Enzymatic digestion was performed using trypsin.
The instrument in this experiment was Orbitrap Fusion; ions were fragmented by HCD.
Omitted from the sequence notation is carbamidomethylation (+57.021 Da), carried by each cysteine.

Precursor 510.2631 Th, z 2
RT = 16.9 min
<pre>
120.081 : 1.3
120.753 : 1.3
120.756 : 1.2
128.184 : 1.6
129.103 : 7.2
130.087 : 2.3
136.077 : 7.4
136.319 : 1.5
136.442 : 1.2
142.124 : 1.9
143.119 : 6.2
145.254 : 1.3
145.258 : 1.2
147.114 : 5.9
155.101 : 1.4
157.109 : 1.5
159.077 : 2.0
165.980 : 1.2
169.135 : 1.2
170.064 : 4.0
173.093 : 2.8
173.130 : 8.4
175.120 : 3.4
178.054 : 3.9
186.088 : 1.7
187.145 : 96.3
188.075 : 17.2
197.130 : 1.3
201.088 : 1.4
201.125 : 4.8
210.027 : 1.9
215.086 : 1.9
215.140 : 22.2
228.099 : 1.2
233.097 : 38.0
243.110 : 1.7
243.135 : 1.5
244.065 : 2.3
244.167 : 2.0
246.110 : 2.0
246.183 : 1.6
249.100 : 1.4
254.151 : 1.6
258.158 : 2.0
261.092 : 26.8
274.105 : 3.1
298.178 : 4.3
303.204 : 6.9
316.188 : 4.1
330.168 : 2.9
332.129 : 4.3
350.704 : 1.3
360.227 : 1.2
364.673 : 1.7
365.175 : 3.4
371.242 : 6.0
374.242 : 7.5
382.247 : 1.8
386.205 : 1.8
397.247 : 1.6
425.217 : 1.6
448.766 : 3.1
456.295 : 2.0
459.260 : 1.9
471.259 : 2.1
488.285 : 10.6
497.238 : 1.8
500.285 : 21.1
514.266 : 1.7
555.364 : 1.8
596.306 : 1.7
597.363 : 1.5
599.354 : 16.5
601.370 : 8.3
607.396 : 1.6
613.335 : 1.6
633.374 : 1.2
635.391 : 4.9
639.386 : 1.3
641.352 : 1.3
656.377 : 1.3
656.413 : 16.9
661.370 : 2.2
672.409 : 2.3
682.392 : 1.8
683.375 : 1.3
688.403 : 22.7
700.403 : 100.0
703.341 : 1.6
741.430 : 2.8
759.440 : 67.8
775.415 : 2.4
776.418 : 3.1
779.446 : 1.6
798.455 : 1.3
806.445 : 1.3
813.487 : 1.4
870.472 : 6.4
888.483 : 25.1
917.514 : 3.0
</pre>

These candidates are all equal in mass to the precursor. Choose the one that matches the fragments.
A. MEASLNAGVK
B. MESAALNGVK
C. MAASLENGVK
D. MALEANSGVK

It's A: MEASLNAGVK.

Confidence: confident, 99%
Peak labels: y1-H2O (129.103), y1-NH3 (130.087), y1 (147.114), a2 (233.097), internal-NAG (243.110), y2 (246.183), b2 (261.092), y3 (303.204), b3 (332.129), y4 (374.242), internal-ASLN (386.205), y5-NH3 (471.259), y5 (488.285), y6 (601.370), y7 (688.403), y8-H2O (741.430), y8 (759.440), y9-H2O (870.472), y9 (888.483)